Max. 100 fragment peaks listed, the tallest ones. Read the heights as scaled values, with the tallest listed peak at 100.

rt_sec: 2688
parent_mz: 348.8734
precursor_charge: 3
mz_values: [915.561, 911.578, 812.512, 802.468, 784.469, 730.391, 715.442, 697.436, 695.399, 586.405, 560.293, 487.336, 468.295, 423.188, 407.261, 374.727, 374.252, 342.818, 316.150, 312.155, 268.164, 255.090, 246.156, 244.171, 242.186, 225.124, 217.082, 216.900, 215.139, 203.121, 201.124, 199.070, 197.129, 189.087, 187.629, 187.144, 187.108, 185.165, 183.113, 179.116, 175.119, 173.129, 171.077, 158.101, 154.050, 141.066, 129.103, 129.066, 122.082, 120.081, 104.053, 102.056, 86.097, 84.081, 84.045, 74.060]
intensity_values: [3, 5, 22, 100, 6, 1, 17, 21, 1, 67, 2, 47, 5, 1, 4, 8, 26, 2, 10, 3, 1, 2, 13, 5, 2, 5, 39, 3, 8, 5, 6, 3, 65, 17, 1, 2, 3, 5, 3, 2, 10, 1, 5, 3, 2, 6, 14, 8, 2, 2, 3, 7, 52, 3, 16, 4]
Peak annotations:
175.119,y1 +R
246.156,y2 +A
374.252,y3 +K
187.629,y3^2+
487.336,y4 +L
244.171,y4^2+
586.405,y5 +V
715.442,y6 +E
268.164,y7^3+ +S
915.561,y8 +L
179.116,y3-NH3^2+
697.436,y6-H2O
784.469,y7-H2O
225.124,b2-H2O
312.155,b3-H2O
102.056,a1
215.139,a2
173.129,int LS-CO
183.113,int LS-H2O
189.087,int SE-CO
199.070,int SE-H2O
201.124,int LS
217.082,int SE
242.186,int LK
316.150,int SEV
84.045,Imm-E-H2O
84.081,Imm-K-NH3
86.097,Imm-L/I
Leading candidate: ELSEVLKAR
Estimated confidence: confident, 99%
Modifications: none
Theoretical neutral mass: 1043.5975 Da
Mass error: +0.8 ppm
Intensity explained: 58%
Protein match: Golgin subfamily A member 4 (GOLGA4, Q13439)
Protein positions: 692-700
Taxon: Homo sapiens
Measured neutral mass: 1043.598 Da

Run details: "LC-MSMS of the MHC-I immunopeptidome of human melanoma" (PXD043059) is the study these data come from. Source species: Homo sapiens. Sample details: extract: MHC class I immunoprecipitated peptides. The analysis was done without digesting the sample with a protease. Instrument: orbitrap.